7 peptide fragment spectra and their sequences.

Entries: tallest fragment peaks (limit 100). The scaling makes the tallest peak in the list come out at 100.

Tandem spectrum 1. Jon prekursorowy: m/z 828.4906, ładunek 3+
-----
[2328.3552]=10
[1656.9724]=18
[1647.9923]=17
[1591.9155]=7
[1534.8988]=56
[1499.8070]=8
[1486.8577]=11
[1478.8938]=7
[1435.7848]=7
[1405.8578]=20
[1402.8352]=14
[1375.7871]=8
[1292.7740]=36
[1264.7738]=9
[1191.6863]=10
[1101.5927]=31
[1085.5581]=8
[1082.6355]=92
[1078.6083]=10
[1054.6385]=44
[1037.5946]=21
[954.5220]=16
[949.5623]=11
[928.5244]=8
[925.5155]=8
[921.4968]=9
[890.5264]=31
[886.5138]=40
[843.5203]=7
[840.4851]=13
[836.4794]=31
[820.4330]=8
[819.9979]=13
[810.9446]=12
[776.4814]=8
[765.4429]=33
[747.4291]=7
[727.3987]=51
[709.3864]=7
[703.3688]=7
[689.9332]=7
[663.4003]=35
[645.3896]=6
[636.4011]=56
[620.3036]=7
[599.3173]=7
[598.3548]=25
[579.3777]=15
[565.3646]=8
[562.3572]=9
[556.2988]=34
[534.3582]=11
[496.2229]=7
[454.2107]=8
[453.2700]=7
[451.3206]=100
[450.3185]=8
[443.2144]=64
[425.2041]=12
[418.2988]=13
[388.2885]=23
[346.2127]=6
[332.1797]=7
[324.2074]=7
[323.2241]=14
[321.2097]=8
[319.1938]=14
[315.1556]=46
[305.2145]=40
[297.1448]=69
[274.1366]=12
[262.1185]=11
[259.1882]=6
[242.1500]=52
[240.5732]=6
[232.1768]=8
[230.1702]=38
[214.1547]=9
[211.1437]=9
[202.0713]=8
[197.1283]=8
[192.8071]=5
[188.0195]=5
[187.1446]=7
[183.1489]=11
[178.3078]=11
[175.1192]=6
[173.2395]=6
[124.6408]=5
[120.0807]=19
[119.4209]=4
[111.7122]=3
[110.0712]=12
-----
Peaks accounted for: 451.3206 y1 | 579.3777 y2 | 636.4011 y3 | 765.4429 y4 | 836.4794 y5 | 949.5623 y6 | 1078.6083 y7 | 1191.6863 y8 | 454.2107 b1 | 886.5138 b2 | 1082.6355 b4 | 1292.7740 b6 | 1405.8578 b7 | 1534.8988 b8 | 1647.9923 b9 | 562.3572 y2-NH3 | 747.4291 y4-H2O | 1054.6385 a4 | 1264.7738 a6 | 443.2144 internal-ELAE | 453.2700 internal-PLLE | 305.2145 cleaved tag
Sequence: [+304.2071]-C[+45.9877]K[+304.2071]PVPLLELAEGQK[+304.2071] 90%

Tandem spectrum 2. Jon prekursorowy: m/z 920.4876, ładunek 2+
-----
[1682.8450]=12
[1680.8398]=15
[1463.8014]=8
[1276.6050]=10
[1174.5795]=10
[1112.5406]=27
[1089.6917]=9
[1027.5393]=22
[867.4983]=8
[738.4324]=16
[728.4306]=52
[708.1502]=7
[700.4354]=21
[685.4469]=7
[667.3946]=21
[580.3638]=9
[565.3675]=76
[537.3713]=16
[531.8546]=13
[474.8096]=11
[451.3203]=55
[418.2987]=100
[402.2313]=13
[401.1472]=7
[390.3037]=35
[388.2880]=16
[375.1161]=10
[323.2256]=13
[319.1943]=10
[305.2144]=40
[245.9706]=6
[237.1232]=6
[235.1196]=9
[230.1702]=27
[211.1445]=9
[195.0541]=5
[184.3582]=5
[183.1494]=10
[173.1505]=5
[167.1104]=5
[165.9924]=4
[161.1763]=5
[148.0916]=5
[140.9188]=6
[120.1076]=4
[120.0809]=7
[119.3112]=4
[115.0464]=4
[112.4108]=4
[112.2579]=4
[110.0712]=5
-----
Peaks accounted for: 451.3203 y1 | 580.3638 y2 | 667.3946 y3 | 738.4324 y4 | 1112.5406 y7 | 418.2987 b1 | 565.3675 b2 | 728.4306 b3 | 390.3037 a1 | 537.3713 a2 | 700.4354 a3 | 375.1161 internal-PC[+45.9877]Q | 120.0809 immonium F | 305.2144 cleaved tag
Sequence: [+304.2071]-LFYPC[+45.9877]QASEK[+304.2071] 90%

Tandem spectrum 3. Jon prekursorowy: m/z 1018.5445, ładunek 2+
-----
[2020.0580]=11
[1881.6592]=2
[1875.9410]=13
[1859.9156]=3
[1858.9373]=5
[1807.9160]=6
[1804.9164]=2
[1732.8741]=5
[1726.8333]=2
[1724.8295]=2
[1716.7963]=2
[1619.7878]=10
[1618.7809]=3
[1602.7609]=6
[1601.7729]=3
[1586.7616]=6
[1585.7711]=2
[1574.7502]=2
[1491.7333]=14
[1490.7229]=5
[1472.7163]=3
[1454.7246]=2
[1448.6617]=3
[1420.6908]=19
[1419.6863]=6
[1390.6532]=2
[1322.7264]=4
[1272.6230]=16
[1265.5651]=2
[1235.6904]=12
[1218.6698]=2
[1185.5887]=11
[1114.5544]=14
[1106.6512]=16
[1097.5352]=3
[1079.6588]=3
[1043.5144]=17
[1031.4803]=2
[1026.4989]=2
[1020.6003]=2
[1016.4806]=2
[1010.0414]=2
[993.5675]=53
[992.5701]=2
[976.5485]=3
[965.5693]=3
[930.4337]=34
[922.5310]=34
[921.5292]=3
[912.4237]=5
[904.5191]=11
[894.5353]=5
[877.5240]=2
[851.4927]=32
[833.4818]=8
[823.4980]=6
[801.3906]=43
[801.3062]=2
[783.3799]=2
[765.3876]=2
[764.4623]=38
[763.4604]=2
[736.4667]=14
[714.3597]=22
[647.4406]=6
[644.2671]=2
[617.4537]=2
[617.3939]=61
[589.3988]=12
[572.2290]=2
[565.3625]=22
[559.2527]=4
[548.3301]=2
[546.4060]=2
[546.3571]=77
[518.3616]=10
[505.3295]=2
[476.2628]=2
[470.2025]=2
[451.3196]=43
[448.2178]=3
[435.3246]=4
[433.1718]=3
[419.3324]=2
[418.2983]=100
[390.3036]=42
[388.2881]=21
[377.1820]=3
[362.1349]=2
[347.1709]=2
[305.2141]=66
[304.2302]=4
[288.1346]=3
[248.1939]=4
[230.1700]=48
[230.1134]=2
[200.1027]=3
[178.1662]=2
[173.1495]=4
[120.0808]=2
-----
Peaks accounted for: 451.3196 y1 | 565.3625 y2 | 714.3597 y3 | 801.3906 y4 | 930.4337 y5 | 1043.5144 y6 | 1114.5544 y7 | 1185.5887 y8 | 1272.6230 y9 | 1419.6863 y10 | 1490.7229 y11 | 1618.7809 y12 | 418.2983 b1 | 546.3571 b2 | 617.3939 b3 | 764.4623 b4 | 851.4927 b5 | 922.5310 b6 | 993.5675 b7 | 1106.6512 b8 | 1235.6904 b9 | 1322.7264 b10 | 1585.7711 b12 | 548.3301 y2-NH3 | 783.3799 y4-H2O | 912.4237 y5-H2O | 1026.4989 y6-NH3 | 1097.5352 y7-NH3 | 1472.7163 y11-H2O | 1601.7729 y12-NH3 | 833.4818 b5-H2O | 904.5191 b6-H2O | 976.5485 b7-NH3 | 1218.6698 b9-NH3 | 390.3036 a1 | 518.3616 a2 | 589.3988 a3 | 736.4667 a4 | 823.4980 a5 | 894.5353 a6 | 965.5693 a7 | 200.1027 internal-QA | 230.1134 internal-SAA | 347.1709 internal-QAF | 377.1820 internal-AFSA | 120.0808 immonium F | 305.2141 cleaved tag
Sequence: [+304.2071]-LQAFSAAIESC[+45.9877]NK[+304.2071] 90%

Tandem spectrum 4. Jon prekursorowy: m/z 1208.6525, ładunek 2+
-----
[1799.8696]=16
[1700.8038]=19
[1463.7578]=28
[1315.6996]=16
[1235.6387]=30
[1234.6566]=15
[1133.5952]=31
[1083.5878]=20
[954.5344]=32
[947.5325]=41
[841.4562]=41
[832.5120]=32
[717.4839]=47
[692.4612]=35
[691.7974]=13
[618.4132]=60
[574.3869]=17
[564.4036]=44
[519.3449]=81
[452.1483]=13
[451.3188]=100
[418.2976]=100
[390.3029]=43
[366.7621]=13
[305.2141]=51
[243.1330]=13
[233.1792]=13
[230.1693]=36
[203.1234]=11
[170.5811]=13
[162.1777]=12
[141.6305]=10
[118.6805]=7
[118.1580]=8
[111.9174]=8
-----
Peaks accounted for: 451.3188 y1 | 564.4036 y2 | 692.4612 y4 | 841.4562 y5 | 954.5344 y6 | 1083.5878 y7 | 418.2976 b1 | 519.3449 b2 | 618.4132 b3 | 717.4839 b4 | 832.5120 b5 | 947.5325 b6 | 1133.5952 b8 | 1234.6566 b9 | 1315.6996 b10-H2O | 390.3029 a1 | 243.1330 internal-EL | 305.2141 cleaved tag
Sequence: [+304.2071]-ITVVDDADTVELC[+45.9877]GALK[+304.2071] 90%

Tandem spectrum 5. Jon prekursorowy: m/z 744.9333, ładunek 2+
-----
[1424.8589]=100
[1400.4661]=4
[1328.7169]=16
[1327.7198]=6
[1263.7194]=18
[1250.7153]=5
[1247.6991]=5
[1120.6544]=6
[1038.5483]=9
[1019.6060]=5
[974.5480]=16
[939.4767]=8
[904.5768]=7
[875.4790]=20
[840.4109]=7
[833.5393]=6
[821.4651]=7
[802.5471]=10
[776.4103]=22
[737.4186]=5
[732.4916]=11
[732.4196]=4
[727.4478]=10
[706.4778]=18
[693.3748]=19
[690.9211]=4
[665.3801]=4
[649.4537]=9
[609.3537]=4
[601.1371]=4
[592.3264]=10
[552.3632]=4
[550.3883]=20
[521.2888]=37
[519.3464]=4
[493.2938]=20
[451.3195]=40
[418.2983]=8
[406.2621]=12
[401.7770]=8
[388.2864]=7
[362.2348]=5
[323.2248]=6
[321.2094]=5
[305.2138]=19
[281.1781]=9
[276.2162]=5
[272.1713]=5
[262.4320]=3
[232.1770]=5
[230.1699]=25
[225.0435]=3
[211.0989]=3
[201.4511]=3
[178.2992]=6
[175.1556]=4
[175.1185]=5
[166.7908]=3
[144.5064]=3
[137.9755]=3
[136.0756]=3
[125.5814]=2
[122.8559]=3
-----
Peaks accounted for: 451.3195 y1 | 550.3883 y2 | 649.4537 y3 | 406.2621 b1 | 521.2888 b2 | 592.3264 b3 | 693.3748 b4 | 840.4109 b5 | 939.4767 b6 | 1038.5483 b7 | 732.4916 y4-CH4SO | 833.5393 y5-CH4SO | 904.5768 y6-CH4SO | 1019.6060 y7-CH4SO | 776.4103 b5-CH4SO | 875.4790 b6-CH4SO | 974.5480 b7-CH4SO | 493.2938 a2 | 665.3801 a4 | 305.2138 cleaved tag
Sequence: (tmtpro)-TDATM(ox)VVK(tmtpro) 99%

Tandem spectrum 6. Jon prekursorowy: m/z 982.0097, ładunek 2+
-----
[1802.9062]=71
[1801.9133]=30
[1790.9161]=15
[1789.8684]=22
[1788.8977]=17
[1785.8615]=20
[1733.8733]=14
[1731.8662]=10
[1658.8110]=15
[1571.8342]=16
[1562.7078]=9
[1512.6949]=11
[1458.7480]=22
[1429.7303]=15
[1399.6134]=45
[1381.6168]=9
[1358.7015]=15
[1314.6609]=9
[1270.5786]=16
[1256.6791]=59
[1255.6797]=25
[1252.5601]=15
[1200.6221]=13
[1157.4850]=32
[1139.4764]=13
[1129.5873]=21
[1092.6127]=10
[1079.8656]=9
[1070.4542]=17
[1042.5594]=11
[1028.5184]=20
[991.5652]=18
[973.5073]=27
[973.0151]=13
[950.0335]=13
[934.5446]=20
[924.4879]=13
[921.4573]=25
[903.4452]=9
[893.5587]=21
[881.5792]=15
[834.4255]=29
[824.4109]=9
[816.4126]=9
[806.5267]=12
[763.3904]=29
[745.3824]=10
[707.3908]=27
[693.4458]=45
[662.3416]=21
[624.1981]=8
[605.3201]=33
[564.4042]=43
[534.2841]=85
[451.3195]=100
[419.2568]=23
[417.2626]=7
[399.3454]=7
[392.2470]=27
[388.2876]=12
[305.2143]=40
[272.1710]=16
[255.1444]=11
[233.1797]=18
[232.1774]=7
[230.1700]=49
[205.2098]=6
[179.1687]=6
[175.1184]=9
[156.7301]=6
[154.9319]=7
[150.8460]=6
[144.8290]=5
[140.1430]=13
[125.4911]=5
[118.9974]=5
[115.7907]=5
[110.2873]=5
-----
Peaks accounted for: 451.3195 y1 | 564.4042 y2 | 693.4458 y3 | 806.5267 y4 | 893.5587 y5 | 1042.5594 y6 | 1129.5873 y7 | 1200.6221 y8 | 1358.7015 y10 | 1429.7303 y11 | 419.2568 b1 | 534.2841 b2 | 605.3201 b3 | 662.3416 b4 | 763.3904 b5 | 834.4255 b6 | 921.4573 b7 | 1070.4542 b8 | 1157.4850 b9 | 1270.5786 b10 | 1399.6134 b11 | 1512.6949 b12 | 745.3824 b5-H2O | 816.4126 b6-H2O | 903.4452 b7-H2O | 1139.4764 b9-H2O | 1252.5601 b10-H2O | 305.2143 cleaved tag
Sequence: [+304.2071]-NDAGTASC[+45.9877]SIELK[+304.2071] 90%

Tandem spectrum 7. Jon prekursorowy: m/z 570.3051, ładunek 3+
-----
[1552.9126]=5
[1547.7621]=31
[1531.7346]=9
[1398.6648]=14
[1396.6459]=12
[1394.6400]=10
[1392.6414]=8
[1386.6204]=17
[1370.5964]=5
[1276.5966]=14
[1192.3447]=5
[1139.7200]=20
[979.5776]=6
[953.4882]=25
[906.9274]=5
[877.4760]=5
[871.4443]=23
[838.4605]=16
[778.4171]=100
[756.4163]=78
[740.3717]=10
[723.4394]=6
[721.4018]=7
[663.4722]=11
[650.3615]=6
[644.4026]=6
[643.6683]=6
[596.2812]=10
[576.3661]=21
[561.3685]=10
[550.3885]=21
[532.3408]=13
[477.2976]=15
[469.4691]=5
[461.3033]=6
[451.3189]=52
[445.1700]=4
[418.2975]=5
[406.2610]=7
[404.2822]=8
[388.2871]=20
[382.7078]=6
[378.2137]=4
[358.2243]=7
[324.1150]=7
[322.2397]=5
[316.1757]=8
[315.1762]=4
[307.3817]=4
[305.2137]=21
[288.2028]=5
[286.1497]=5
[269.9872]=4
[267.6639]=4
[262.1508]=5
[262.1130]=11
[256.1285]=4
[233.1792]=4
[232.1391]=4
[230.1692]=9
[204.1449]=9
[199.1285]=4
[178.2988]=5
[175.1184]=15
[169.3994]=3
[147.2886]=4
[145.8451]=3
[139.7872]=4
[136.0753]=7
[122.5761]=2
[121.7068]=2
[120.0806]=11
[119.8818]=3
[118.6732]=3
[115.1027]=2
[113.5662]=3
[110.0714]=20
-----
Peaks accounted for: 451.3189 y1 | 756.4163 y3 | 871.4443 y4 | 406.2610 b1 | 477.2976 b2 | 576.3661 b3 | 723.4394 b4 | 838.4605 b5 | 953.4882 b6 | 120.0806 immonium F | 305.2137 cleaved tag
Sequence: [+304.2071]-TAVFDDC[+45.9877]RK[+304.2071] 90%

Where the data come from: Taxonomy: Mus musculus. The digestion used trypsin. Instrument: Orbitrap Fusion Lumos.